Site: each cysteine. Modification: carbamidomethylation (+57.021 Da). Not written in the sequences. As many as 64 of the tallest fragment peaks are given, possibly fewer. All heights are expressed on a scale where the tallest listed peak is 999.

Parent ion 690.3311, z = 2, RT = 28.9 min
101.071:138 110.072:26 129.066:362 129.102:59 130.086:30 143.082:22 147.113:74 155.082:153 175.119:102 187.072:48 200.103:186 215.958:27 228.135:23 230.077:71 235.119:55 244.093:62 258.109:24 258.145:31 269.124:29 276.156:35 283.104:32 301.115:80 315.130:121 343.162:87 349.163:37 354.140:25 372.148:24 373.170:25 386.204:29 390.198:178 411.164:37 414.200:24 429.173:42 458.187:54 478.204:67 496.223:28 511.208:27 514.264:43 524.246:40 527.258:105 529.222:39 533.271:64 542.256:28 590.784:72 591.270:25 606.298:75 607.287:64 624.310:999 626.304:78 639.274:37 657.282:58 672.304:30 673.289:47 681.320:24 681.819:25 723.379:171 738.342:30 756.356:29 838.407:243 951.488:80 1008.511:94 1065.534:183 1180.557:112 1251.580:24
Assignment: GAADGGLDVPHNEK - almost certain
Mods: none
Precursor mass error: -0.0 ppm
Share of listed intensity explained: 87%
Bond coverage: 12 of 13
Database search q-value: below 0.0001
Protein match: Large ribosomal subunit protein uL18 C-terminal eukaryotes domain-containing protein (Esi_0062_0008, D8LR22)
Position in protein: 195-208
Species: Ectocarpus siliculosus
Neutral mass: 1378.648 Da
Order not shown by the fragments: G1-A2
Assigned peaks:
101.071: a2
110.072: imm. H
129.066: b2
129.102: y1-H2O
130.086: y1-NH3
143.082: int. AA
147.113: y1
187.072: int. AD
200.103: b3
228.135: int. GGL
230.077: int. DGG
235.119: int. PH
244.093: int. NE
258.109: int. AAD
258.145: y2-H2O
276.156: y2
301.115: int. ADGG
315.130: b4
343.162: int. DGGL
349.163: int. PHN
354.140: b5-H2O
372.148: b5
373.170: y3-NH3
390.198: y3
411.164: b6-H2O
429.173: b6
478.204: int. PHNE
514.264: a7
524.246: b7-H2O
527.258: y4
533.271: y10++
542.256: b7
590.784: y11++
606.298: y5-H2O
607.287: y5-NH3
624.310: y5
626.304: y12++
639.274: b8-H2O
657.282: b8
681.320: prec-H2O++
681.819: prec-NH3++
723.379: y6
738.342: b9-H2O
756.356: b9
838.407: y7
951.488: y8
1008.511: y9
1065.534: y10
1180.557: y11

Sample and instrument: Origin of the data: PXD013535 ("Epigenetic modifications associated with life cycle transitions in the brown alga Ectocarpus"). Sample from Ectocarpus siliculosus. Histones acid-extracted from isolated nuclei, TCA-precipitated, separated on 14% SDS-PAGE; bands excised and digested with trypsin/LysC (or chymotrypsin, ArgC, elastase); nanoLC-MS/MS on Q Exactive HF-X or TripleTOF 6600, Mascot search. The sample: strain: Ec32; material: histones from isolated nuclei; extract: acid-extracted histones, SDS-PAGE gel band, protease digest. Digestion enzyme: trypsin. The instrument in this experiment was Q Exactive HF-X; ions were fragmented by HCD.